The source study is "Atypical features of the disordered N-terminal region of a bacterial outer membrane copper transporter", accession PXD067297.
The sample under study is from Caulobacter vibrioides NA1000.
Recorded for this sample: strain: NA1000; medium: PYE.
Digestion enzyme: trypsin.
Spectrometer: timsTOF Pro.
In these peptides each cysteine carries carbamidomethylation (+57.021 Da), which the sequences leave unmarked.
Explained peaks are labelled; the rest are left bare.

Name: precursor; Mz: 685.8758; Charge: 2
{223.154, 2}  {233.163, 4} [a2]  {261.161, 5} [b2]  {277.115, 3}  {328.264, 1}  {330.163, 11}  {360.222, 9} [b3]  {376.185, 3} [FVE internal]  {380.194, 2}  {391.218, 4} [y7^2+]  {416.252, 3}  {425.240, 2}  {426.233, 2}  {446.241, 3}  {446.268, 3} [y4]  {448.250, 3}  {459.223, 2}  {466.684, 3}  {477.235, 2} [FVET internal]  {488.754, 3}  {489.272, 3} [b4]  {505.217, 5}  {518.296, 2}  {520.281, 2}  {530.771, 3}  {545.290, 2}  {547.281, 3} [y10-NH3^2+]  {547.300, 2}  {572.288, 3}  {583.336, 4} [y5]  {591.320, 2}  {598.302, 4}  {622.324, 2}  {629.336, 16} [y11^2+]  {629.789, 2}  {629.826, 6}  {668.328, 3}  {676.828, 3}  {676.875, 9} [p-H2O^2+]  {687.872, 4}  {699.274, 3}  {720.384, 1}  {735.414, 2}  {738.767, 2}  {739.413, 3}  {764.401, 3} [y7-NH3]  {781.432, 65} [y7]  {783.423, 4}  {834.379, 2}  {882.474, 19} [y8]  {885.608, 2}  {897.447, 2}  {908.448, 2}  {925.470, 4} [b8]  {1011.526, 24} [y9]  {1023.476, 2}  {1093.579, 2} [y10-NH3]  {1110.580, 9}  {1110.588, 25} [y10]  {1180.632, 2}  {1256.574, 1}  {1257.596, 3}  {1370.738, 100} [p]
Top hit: LFVETPTHLSAR
Match confidence: 0.99
Runners-up: nothing close
PTMs: none | Mass error: +1.2 ppm | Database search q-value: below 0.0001 | Species: Caulobacter vibrioides | Neutral mass: 1369.737 Da | Termini: one end was not made by the enzyme | Order not shown by the fragments: P6-T7, L9-R12